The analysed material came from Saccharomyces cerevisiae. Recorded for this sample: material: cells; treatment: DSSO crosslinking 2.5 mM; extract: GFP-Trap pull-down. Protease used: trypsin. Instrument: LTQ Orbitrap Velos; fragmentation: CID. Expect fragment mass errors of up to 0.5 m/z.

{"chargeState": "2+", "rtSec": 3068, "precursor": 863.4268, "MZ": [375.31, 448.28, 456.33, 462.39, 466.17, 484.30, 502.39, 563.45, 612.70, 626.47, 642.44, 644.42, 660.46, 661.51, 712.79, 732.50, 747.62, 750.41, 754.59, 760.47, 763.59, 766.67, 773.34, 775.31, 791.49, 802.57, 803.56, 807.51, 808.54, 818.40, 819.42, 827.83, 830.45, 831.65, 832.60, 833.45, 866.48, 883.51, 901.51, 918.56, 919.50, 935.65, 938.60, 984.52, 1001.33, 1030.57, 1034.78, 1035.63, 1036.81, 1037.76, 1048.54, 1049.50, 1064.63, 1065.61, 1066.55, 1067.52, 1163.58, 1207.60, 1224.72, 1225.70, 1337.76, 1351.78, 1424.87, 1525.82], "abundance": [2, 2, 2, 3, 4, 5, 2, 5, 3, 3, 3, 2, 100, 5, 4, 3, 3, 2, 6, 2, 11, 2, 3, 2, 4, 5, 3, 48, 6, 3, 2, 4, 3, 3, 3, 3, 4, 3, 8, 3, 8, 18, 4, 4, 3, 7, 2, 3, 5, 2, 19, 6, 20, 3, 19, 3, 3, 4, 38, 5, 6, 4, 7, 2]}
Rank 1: SLTSLC[Carbamidomethyl]EQFPTSSLR
Confidence in the match: secure, 99%
Mass error: -0.7 ppm
Explained intensity: 76%
Backbone bonds with an ion: 11 of 14
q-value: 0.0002
Protein: Rho-GTPase-activating protein RGD3 (RGD3, P38870)
Order taken from the database: S1-L2, S13-R15
Annotation: y6 660.46 | y7 807.51 | y10 1224.72 | y9 1064.63 | b9 1066.55 | b9-H2O 1048.54 | y8 935.65 | y13++ 763.59 | b8 919.50 | b8-H2O 901.51 | y12 1424.87 | y7 isotope 808.54 | y11 1337.76 | y10 isotope 1225.70 | y5 563.45 | b5-H2O 484.30 | y6 isotope 661.51 | b7 791.49 | y10-NH3 1207.60 | b12 1351.78 | b9 isotope 1067.52 | y4 462.39 | y9 isotope 1065.61 | y8-NH3 918.56 | y6-H2O 642.44 | b10 1163.58 | y3 375.31 | b5 502.39 | b6-H2O 644.42 | y13 1525.82